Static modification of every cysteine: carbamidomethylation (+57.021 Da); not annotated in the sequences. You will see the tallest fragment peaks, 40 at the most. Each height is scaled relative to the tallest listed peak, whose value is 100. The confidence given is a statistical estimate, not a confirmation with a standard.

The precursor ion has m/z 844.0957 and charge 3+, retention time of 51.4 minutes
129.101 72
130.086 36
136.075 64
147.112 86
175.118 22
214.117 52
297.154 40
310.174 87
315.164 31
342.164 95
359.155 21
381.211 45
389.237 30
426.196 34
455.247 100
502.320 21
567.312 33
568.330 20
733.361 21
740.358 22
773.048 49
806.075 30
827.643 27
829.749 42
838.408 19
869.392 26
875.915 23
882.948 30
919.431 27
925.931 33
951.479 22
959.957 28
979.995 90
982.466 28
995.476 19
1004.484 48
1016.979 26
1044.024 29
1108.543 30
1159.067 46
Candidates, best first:
  [+43.0058]-AVTEQGHELSNEERNLLSVAYK | probable, 90%
Modifications: carbamylation on the N-terminus
Elemental formula: C107H172N32O39
Error: +7.6 ppm
Precursor neutral mass: 2529.265 Da
Stretches of unproven order: E8-N15, S18-V19
Fragment assignments: 129.101 y1-H2O | 130.086 y1-NH3 | 136.075 imm(Y) | 147.112 y1 | 214.117 b2 | 297.154 b3-H2O | 310.174 y2 | 315.164 b3 | 359.155 internal TEQ | 381.211 y3 | 426.196 b4-H2O | 567.312 y5 | 773.048 y20+++ | 806.075 y21+++ | 838.408 precursor-NH3+++ | 869.392 b15++ | 882.948 y15++ | 925.931 b16++ | 951.479 y16++ | 979.995 y17++ | 982.466 b17++ | 1016.979 b18-H2O++ | 1044.024 y18++ | 1108.543 y19++ | 1159.067 y20++

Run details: Organism: Homo sapiens. Proteolysis was carried out with trypsin. Fragment ions were generated by HCD.